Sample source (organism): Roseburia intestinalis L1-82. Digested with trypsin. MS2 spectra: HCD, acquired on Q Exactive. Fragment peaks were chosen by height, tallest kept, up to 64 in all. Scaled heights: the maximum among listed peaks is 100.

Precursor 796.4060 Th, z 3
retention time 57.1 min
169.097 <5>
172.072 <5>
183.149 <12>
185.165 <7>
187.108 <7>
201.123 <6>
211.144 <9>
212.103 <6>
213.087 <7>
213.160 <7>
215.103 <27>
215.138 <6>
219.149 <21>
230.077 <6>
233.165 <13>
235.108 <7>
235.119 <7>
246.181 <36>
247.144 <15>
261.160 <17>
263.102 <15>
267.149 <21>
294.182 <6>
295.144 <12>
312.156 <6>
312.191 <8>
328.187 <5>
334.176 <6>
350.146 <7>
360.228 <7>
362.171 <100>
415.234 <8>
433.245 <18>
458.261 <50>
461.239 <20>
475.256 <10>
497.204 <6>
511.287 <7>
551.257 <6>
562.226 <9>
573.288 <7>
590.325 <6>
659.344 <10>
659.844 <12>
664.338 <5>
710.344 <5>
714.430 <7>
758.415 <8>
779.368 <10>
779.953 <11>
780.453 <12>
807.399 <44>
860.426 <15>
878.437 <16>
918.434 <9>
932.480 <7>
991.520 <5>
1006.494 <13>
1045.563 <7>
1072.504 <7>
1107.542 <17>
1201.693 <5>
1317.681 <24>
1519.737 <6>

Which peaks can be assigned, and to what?
246.18: y2
458.26: y4
573.29: y5
710.34: y6
807.40: y7
1006.49: y9
1107.54: y10
1317.68: y12
659.34: y12++
1519.74: y14
215.10: b2
362.17: b3
461.24: b4
918.43: y8-NH3
187.11: a2
334.18: a3
433.25: a4
183.15: int. PL-CO
185.17: int. VI-CO
211.14: int. PL
213.09: int. DP
213.16: int. VI
215.14: int. LT
219.15: int. FV-CO
233.17: int. IF-CO
235.11: int. FS
235.12: int. PH
247.14: int. FV
261.16: int. IF
263.10: int. DF
267.15: int. FF-CO
294.18: int. PLT-H2O
295.14: int. FF
312.16: int. PDV
312.19: int. PLT
350.15: int. PHD
360.23: int. FVI
475.26: int. DFVI
497.20: int. FFSD
511.29: int. PLTAQ
562.23: int. PHDPD
659.84: y12++ isotope

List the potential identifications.
VDFVIFFSDPLTAQPHDPDVK, probability 99%